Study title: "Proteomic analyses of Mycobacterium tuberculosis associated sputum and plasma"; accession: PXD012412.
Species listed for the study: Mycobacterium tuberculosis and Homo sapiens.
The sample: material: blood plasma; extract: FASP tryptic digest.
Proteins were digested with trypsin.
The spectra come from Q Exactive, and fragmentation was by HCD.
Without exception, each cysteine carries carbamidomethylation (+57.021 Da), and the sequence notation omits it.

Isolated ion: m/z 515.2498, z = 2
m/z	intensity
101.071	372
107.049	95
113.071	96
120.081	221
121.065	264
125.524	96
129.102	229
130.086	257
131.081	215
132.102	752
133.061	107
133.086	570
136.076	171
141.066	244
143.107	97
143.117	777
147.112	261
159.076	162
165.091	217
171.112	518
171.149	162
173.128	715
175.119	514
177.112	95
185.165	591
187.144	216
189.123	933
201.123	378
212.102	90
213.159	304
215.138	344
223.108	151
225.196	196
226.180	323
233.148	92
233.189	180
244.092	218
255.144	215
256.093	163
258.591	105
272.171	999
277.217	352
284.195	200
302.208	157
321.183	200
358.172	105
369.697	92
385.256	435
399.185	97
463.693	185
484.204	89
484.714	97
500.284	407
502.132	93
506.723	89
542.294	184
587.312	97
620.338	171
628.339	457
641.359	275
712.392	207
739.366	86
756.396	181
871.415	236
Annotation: y2 272.171, y1 175.119, y5 628.339, y3 385.256, y4 500.284, imm Q 101.071, b2-18 141.066, y7 871.415, y2-17 255.144, a2 131.081, y6 756.396, b3-18 256.093, b2 159.076, y6-18^2 369.697, y6-17 739.366
Plausible peptides:
#1 GTDQQDIPR (firm)
Modifications: none
Theoretical neutral mass: 1028.4887 Da
Explained intensity: 28%
Bonds covered: 7 of 8
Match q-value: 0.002
Protein match: Isoform 2 of Proline-rich protein 4 (PRR4, Q16378-2)
Residues: 44-52
Measured neutral mass: 1028.485 Da